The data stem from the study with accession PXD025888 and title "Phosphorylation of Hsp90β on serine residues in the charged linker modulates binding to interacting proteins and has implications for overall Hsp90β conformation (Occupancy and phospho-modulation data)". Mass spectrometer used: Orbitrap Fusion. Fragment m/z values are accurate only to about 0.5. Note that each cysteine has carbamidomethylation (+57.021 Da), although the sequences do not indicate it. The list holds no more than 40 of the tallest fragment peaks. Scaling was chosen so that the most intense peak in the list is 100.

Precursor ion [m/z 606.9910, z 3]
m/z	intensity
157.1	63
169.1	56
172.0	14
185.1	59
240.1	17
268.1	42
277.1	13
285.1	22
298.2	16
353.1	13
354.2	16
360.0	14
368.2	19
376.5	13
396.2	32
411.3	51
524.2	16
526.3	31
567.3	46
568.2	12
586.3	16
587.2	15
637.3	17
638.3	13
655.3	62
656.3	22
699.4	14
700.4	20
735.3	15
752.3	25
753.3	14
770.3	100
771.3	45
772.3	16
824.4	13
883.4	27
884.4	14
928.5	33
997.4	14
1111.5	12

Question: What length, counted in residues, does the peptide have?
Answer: 16 amino acid residues.

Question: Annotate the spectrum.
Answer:
y2 +IR(+10) 298.2
y3 +L 411.3
y4 +D 526.3
y5 +E 655.3
y6 +D 770.3
y7 +L 883.4
y8 +N 997.4
y9 +N 1111.5
b4 353.1
y5-H2O 637.3
a2 157.1
y1 or b2 185.1
y6-H2O or b14-H2O²⁺ 752.3
y5 iso1 656.3
y6 iso1 771.3
y7 iso1 884.4

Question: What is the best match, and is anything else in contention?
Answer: ALPAVQQNNLDEDLIR(+10) [secure]